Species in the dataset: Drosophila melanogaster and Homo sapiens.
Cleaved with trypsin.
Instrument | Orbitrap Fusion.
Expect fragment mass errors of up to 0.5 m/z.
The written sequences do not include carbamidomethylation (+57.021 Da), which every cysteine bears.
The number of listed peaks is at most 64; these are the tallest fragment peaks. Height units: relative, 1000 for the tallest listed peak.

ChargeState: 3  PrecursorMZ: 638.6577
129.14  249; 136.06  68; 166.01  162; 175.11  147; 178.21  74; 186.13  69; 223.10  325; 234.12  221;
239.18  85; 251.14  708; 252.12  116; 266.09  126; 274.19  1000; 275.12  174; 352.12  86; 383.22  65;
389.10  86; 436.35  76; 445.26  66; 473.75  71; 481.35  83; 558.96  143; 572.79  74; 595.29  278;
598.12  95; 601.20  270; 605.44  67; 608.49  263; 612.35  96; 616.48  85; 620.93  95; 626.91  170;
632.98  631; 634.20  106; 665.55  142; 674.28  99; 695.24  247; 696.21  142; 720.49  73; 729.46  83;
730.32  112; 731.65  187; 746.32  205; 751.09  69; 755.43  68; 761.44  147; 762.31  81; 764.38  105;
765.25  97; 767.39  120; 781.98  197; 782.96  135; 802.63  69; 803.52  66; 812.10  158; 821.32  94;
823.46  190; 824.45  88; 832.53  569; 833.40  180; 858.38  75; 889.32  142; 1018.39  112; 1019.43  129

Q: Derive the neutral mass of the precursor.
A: M = (m/z − 1.00728) × 3 = 1912.951 Da.

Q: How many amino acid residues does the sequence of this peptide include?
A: Length: 16 residues.

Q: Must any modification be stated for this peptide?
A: No, nothing to report.

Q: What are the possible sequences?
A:
#1 LHTTTQTLEQKEDDVR [99%]

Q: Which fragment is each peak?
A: 274.19 y2 | 251.14 b2 | 632.98 prec-H2O+++ | 832.53 y14++ | 223.10 a2 | 601.20 y15+++ | 781.98 y13++ | 731.65 y12++ | 812.10 b14-H2O++ | 175.11 y1 | 761.44 y6 | 889.32 y7 | 1018.39 y8 | 389.10 y3 | 352.12 b3 | 762.31 y6 iso1 | 755.43 a7 | 445.26 y7++